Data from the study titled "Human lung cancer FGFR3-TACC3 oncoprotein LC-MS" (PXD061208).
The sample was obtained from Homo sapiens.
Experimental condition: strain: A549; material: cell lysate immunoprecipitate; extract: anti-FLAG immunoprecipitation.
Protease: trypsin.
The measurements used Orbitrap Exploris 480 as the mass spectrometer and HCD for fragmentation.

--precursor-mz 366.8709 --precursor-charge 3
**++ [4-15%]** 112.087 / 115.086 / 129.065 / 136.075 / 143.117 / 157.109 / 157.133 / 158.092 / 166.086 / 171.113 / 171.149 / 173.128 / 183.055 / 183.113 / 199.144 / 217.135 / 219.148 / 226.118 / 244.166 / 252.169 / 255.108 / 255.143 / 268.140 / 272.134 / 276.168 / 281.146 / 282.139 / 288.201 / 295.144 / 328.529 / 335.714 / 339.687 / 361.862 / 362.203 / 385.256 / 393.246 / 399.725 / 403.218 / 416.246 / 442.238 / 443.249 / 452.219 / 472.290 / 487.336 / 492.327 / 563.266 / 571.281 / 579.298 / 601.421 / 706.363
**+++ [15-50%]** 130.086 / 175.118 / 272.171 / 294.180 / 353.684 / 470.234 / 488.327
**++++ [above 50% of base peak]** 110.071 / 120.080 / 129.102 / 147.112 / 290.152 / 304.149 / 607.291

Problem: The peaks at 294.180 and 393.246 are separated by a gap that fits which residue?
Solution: With a residue mass of 99.068, valine (V) matches the gap of 99.066.

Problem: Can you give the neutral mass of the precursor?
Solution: Applying (m/z − 1.00728) × 3 yields 1097.591 Da.

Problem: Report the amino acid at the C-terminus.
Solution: That is lysine (K).

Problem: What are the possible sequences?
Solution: DRPTHVVFK 99%

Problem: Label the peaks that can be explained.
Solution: 147.112: y_1; 294.180: y_2; 393.246: y_3; 328.529: y_8(3+); 272.134: b_2; 470.234: b_4; 607.291: b_5; 304.149: b_5(2+); 706.363: b_6; 353.684: b_6(2+); 403.218: b_7(2+); 129.102: y_1-18; 130.086: y_1-17; 276.168: y_2-18; 255.108: b_2-17; 452.219: b_4-18; 295.144: b_5-18(2+); 442.238: a_4; 579.298: a_5; 171.149: internal-VV-28; 199.144: internal-VV; 110.071: immonium H; 112.087: immonium R-17; 120.080: immonium F